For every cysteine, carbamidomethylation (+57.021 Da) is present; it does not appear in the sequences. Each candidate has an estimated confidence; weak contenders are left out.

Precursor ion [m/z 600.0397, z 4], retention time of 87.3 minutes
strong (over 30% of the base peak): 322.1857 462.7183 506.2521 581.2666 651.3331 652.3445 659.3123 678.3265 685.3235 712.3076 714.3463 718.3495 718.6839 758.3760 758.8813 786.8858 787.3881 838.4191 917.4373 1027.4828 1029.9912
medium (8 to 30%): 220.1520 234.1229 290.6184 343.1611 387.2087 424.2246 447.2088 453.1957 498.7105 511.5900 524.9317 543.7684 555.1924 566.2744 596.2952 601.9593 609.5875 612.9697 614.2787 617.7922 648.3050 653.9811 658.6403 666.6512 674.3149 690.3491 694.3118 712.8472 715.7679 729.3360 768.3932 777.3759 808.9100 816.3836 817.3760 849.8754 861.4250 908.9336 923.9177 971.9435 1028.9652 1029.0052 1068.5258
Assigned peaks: 524.9317 [y12^3+] | 648.3050 [b11^2+] | 651.3331 [y5] | 678.3265 [b6] | 685.3235 [y16^3+] | 718.3495 [y17^3+] | 718.6839 [y17^3+ iso1] | 758.3760 [y11^2+] | 758.8813 [y11^2+ iso1] | 786.8858 [y12^2+] | 787.3881 [y12^2+ iso1] | 908.9336 [y14-17^2+] | 917.4373 [y14^2+] | 1027.4828 [y16^2+]
First choice: PFVGYNFGHYIQHWLDFEK
Conf.: long shot
Measured neutral mass: 2396.130 Da

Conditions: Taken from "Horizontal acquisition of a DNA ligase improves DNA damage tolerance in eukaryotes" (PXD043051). Material from Adineta vaga was analysed. Enzyme: trypsin. Spectrometer: timsTOF Pro.